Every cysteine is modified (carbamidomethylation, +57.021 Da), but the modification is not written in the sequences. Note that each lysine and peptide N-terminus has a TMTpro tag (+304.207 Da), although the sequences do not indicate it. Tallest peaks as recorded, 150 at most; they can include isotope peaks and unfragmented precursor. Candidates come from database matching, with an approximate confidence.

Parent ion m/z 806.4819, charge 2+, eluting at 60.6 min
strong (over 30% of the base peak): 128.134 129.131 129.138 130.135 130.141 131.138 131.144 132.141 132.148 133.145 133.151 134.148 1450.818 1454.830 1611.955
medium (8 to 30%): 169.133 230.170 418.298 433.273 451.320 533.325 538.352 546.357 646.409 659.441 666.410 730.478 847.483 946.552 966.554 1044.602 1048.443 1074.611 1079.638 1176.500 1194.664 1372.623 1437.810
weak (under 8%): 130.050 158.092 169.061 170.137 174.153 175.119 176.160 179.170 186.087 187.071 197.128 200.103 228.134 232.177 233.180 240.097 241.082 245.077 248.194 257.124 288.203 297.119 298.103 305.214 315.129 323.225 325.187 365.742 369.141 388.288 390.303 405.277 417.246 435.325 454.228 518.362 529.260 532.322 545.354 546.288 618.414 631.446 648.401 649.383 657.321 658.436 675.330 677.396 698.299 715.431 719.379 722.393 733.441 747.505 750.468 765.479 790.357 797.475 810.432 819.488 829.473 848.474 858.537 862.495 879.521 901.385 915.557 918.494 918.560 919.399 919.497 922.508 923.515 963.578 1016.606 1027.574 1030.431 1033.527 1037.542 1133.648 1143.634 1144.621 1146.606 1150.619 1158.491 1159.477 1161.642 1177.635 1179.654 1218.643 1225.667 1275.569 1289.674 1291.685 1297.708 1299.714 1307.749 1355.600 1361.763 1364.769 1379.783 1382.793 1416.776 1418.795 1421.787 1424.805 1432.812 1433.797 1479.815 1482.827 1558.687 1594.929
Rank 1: LDLSNVQSK
Match confidence: confident
Precursor mass error: +0.2 ppm
Cleavages seen: 8 of 8
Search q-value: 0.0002
Taxon: Rattus norvegicus
Identified fragments: 128.134 reporter ion; 129.131 reporter ion; 129.138 reporter ion; 130.135 reporter ion; 130.141 reporter ion; 131.138 reporter ion; 131.144 reporter ion; 132.141 reporter ion; 132.148 reporter ion; 133.145 reporter ion; 133.151 reporter ion; 134.148 reporter ion; 305.214 cleaved tag; 390.303 a1+; 418.298 b1+; 451.320 y1+; 533.325 b2+; 538.352 y2+; 618.414 a3+; 646.409 b3+; 648.401 y3-H2O+; 649.383 y3-NH3+; 666.410 y3+; 715.431 b4-H2O+; 733.441 b4+; 765.479 y4+; 797.475 parent-H2O++; 819.488 a5+; 829.473 b5-H2O+; 847.483 b5+; 862.495 y5-NH3+; 879.521 y5+; 918.560 a6+; 946.552 b6+; 966.554 y6+; 1074.611 b7+; 1079.638 y7+; 1133.648 a8+; 1143.634 b8-H2O+; 1144.621 b8-NH3+; 1161.642 b8+; 1177.635 y8-NH3+; 1194.664 y8+; 1611.955 parent+

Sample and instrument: The sample analysed here came from Rattus norvegicus. Experimental condition: material: hippocampus; time: aged (70 weeks old at start); tmt mix: ethanol gavage and water gavage rats; fraction: 10. Peptides were produced with trypsin as the protease. Acquisition was done on Q Exactive HF.